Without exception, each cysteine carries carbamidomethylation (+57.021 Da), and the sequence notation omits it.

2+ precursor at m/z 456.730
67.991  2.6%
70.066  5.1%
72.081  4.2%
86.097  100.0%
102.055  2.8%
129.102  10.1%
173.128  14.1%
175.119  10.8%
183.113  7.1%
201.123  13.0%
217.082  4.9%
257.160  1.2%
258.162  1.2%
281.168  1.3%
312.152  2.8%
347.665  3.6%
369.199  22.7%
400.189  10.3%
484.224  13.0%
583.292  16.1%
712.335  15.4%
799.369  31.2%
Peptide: ISEVDGHR
Conf.: confident
PTMs: none
Formula: C37H61N13O14
Theoretical neutral mass: 911.4461 Da
Share of listed intensity explained: 93%
Backbone bonds with an ion: 6 of 7
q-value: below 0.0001
Protein: Flagellar brake protein YcgR (ycgR, Q88EQ6)
Measured neutral mass: 911.445 Da
Order not shown by the fragments: G6-H7
Identified fragments:
175.119	y1
369.199	y3
484.224	y4
583.292	y5
712.335	y6
799.369	y7
400.189	y7++
201.123	b2
347.665	y6-H2O++
183.113	b2-H2O
312.152	b3-H2O
173.128	a2
217.082	internal-SE
72.081	imm(V)
86.097	imm(L/I)
102.055	imm(E)

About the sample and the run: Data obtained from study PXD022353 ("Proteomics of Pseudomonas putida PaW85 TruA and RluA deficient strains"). Sample species: Pseudomonas putida KT2440. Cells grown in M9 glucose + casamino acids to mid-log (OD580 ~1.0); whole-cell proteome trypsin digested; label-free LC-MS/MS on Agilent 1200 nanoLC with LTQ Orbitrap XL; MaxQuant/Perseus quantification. Sample details: strain: PaW85 (KT2440 isogenic); material: whole cells; genotype: wild type; medium: M9 glucose + casamino acids; time: mid-log phase. The peptides come from proteins digested with trypsin. The measurements were made on LTQ Orbitrap XL.